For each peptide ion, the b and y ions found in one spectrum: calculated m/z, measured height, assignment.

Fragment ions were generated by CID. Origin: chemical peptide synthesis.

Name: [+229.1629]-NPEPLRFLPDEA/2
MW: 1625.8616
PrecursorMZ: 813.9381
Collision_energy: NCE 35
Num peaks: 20
344.213 20 b1
431.177 6 y4
441.266 1 b2
468.777 8 b6^2
542.311 9 b7^2
544.261 1 y5
570.308 20 b3
598.853 15 b8^2
647.379 3 b9^2
667.361 1 b4
704.893 100 b10^2
769.414 33 b11^2
780.445 4 b5
847.431 2 y7
936.546 2 b6
1057.568 22 y9
1083.615 2 b7
1186.610 1 y10
1196.699 10 b8
1283.663 35 y11

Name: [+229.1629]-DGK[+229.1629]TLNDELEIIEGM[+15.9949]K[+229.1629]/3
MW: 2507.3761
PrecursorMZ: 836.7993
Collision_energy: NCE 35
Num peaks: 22
345.197 8 b1
376.276 6 y1
523.311 2 y2
544.329 4 b6^2
580.333 15 y3
601.843 43 b7^2
666.364 23 b8^2
709.375 23 y4
722.906 23 b9^2
759.477 6 b3
787.427 100 b10^2
822.459 13 y5
843.969 42 b11^2
900.511 42 b12^2
935.543 8 y6
965.033 49 b13^2
993.543 9 b14^2
1064.586 4 y7
1067.061 4 b15^2
1082.600 9 y15^2
1177.670 6 y8
1306.713 6 y9

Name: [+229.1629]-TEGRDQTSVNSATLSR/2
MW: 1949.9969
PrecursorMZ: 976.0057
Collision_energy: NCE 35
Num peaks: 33
460.260 10 b2
476.283 5 y4
517.282 7 b3
547.320 3 y5
582.304 2 y11^2
602.312 5 b9^2
634.352 5 y6
639.818 2 y12^2
659.333 3 b10^2
673.383 13 b4
702.849 10 b11^2
717.868 5 y13^2
738.368 10 b12^2
746.379 67 y14^2
748.395 3 y7
788.410 100 b5
810.900 13 y15^2
845.434 16 b14^2
847.463 5 y8
888.950 46 b15^2
916.469 15 b6
934.495 15 y9
1017.516 7 b7
1035.543 11 y10
1163.601 97 y11
1203.617 8 b9
1278.628 23 y12
1317.660 8 b10
1475.729 7 b12
1491.751 10 y14
1576.776 2 b13
1689.860 5 b14
1776.893 13 b15

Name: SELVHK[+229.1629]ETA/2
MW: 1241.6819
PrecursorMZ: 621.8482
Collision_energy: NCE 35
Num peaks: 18
217.082 16 b2
330.166 30 b3
339.205 1 y4^2
407.735 48 y5^2
429.234 10 b4
457.269 30 y6^2
462.279 70 b6^2
513.811 31 y7^2
526.801 75 b7^2
566.293 24 b5
577.324 100 b8^2
578.332 59 y8^2
677.403 41 y4
814.462 64 y5
913.530 9 y6
923.551 2 b6
1026.615 2 y7
1052.594 1 b7

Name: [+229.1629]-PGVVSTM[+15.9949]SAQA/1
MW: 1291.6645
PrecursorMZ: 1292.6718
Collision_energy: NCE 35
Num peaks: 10
384.244 6 b2
483.313 33 b3
582.381 54 b4
669.413 26 b5
770.461 37 b6
810.366 2 y8
917.496 20 b7
1004.528 25 b8
1075.566 43 b9
1203.624 100 b10

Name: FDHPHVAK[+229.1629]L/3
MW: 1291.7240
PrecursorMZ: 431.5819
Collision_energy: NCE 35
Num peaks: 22
132.102 4 y1
245.184 5 y2^2
249.111 4 b4^2
263.103 20 b2
280.702 2 y3^2
317.640 15 b5^2
330.236 24 y4^2
367.174 40 b6^2
398.766 24 y5^2
400.162 44 b3
402.693 85 b7^2
447.292 89 y6^2
489.360 100 y2
515.822 40 y7^2
560.397 95 y3
573.335 47 y8^2
581.322 29 b8^2
634.273 47 b5
659.465 24 y4
733.342 2 b6
796.524 11 y5
893.577 2 y6

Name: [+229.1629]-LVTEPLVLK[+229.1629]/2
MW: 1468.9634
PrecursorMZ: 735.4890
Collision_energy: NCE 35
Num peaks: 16
343.254 31 b1
376.276 22 y1
442.323 30 b2
489.360 30 y2
543.370 17 b3
588.428 13 y3
672.413 76 b4
701.512 4 y4
769.466 3 b5
798.565 100 y5
882.550 11 b6
927.608 14 y6
981.618 20 b7
1028.655 42 y7
1094.702 13 b8
1127.724 29 y8

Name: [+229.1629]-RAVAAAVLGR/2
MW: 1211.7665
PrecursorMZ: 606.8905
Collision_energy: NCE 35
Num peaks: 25
175.119 11 y1
232.140 3 y2
329.206 2 y7^2
345.224 17 y3
349.729 3 b5^2
385.248 23 b6^2
386.271 28 b1
414.259 3 y9^2
434.782 74 b7^2
444.293 4 y4
457.308 4 b2
491.324 27 b8^2
515.330 6 y5
519.835 34 b9^2
556.377 14 b3
586.367 80 y6
627.414 30 b4
657.404 14 y7
698.451 5 b5
756.473 18 y8
769.488 18 b6
827.510 100 y9
868.557 35 b7
981.641 16 b8
1038.662 51 b9

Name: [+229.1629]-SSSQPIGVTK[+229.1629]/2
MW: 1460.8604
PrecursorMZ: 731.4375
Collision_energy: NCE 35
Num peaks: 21
317.202 5 b1
376.276 37 y1
404.234 7 b2
422.279 2 y6^2
477.323 30 y2
486.308 21 y7^2
491.266 16 b3
573.340 2 y9^2
576.392 9 y3
619.325 67 b4
633.413 37 y4
716.378 28 b5
746.497 9 y5
829.462 21 b6
843.550 100 y6
886.483 14 b7
971.609 5 y7
985.552 19 b8
1058.641 9 y8
1086.599 16 b9
1145.673 9 y9